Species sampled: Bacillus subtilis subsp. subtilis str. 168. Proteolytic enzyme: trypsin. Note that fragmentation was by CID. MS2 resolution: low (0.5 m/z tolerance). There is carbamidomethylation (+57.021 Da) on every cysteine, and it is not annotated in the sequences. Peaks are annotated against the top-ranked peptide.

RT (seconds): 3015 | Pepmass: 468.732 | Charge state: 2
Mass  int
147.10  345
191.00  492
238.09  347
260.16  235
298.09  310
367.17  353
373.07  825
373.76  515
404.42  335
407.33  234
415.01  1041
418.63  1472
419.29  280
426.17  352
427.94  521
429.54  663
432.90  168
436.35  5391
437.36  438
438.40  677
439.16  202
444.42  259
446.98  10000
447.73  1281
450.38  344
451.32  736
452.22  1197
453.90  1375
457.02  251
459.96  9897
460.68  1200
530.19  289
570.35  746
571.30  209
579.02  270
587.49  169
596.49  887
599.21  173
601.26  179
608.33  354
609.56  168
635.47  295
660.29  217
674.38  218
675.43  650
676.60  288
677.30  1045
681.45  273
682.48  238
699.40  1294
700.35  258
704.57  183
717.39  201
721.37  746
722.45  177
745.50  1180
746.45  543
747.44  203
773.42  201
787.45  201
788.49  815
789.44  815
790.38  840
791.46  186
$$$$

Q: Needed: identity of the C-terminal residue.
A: It is lysine (K).

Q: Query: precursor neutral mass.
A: 935.449 Da; that is (m/z − 1.00728) times 2.

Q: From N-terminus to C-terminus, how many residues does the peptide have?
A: Its length is 7 residues.

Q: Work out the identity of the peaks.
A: [(147.10, "y1"), (260.16, "y2"), (407.33, "y3"), (570.35, "y4"), (699.40, "y5"), (418.63, "y6^2+"), (238.09, "b2"), (367.17, "b3"), (530.19, "b4"), (677.30, "b5"), (790.38, "b6"), (681.45, "y5-18"), (459.96, "p-18^2+"), (460.68, "p-17^2+"), (571.30, "y4 M+1"), (700.35, "y5 M+1"), (791.46, "b6 M+1")]

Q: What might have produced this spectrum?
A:
- (carb)-GHEYFLK | 85%
- anything else | 15%

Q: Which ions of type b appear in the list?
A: b2, b3, b4, b5 and b6.

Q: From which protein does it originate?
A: Nitrate reductase alpha chain (narG, P42175), residues 718 to 724.

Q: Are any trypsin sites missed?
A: No site was missed.

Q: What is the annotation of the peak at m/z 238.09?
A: The ion b2 accounts for m/z 238.09: the first 2 residues (GH), charge 1+.